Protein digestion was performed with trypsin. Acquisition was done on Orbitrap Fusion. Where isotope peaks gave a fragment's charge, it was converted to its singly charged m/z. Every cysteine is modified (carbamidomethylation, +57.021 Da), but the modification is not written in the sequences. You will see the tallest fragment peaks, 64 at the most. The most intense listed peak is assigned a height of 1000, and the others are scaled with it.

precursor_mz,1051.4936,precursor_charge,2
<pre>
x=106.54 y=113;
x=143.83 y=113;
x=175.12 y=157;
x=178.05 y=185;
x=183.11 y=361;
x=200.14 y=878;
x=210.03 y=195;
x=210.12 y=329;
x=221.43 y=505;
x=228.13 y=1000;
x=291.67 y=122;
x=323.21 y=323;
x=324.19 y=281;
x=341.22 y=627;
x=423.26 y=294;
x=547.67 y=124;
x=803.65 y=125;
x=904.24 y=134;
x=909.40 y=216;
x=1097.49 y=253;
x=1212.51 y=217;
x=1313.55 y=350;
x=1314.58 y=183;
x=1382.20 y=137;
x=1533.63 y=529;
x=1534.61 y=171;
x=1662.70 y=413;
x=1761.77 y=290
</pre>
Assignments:
175.12 y1+
200.14 a2+
210.12 b2-H2O+
228.13 b2+
323.21 b3-H2O+
324.19 b3-NH3+
341.22 b3+
423.26 b4-NH3+
909.40 y8+
1097.49 y10+
1212.51 y11+
1313.55 y12+
1533.63 y14+
1662.70 y15+
1761.77 y16+
Assignment: QVIVEGYTDSTGSANYNQR 99%
Modifications: none
Chemical formula: C88H136N26O34
Error: +0.7 ppm
Share of listed intensity explained: 71%
Cleavages seen: 9 of 18
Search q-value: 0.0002
Measured neutral mass: 2100.973 Da